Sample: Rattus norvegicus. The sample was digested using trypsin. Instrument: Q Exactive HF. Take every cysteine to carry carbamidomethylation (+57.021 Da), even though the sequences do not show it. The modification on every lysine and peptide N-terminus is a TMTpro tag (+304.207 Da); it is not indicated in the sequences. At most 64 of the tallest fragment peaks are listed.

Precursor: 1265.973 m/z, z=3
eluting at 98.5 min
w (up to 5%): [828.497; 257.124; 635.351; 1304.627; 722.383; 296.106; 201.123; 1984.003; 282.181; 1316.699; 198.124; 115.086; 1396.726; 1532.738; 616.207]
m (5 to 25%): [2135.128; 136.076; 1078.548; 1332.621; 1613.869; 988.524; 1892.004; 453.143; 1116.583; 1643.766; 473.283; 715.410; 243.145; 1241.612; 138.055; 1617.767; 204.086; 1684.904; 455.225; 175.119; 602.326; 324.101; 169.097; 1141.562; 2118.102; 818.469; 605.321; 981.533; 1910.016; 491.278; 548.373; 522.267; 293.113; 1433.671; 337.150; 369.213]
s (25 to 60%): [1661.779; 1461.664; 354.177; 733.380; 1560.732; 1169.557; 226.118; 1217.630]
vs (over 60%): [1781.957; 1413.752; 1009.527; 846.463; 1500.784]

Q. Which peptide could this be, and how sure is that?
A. GENQLYCYEVTPQQPALSPVTQCILENALR
Assignment confidence: firm

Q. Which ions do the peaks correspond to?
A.
y(1)+: 175.119
y(4)+: 473.283
y(5)+: 602.326
y(6)+: 715.410
y(7)+: 828.497
y(8)+: 988.524
y(9)+: 1116.583
y(10)+: 1217.630
y(11)+: 1316.699
y(12)+: 1413.752
y(13)+: 1500.784
y(14)+: 1613.869
y(15)+: 1684.904
y(16)+: 1781.957
y(17)+: 1910.016
y(19)+: 2135.128
b(2)+: 491.278
b(3)+: 605.321
b(4)+: 733.380
b(5)+: 846.463
b(6)+: 1009.527
b(7)+: 1169.557
b(8)+: 1332.621
b(9)+: 1461.664
b(10)+: 1560.732
b(11)+: 1661.779
y(12)-NH3+: 1396.726
y(17)-H2O+: 1892.004
y(19)-NH3+: 2118.102
b(11)-H2O+: 1643.766
a(5)+: 818.469
a(6)+: 981.533
a(7)+: 1141.562
a(8)+: 1304.627
a(9)+: 1433.671
a(10)+: 1532.738
int PA: 169.097
int PQ-CO: 198.124
int VT: 201.123
int PQ: 226.118
int QQ: 257.124
int PAL: 282.181
int YE: 293.113
int YC-CO: 296.106
int YC: 324.101
int PQQ: 354.177
int PALS: 369.213
int CYE: 453.143
int TPQQ: 455.225
int PQQPA: 522.267
int YCYE: 616.207
int PQQPAL: 635.351
immonium Y: 136.076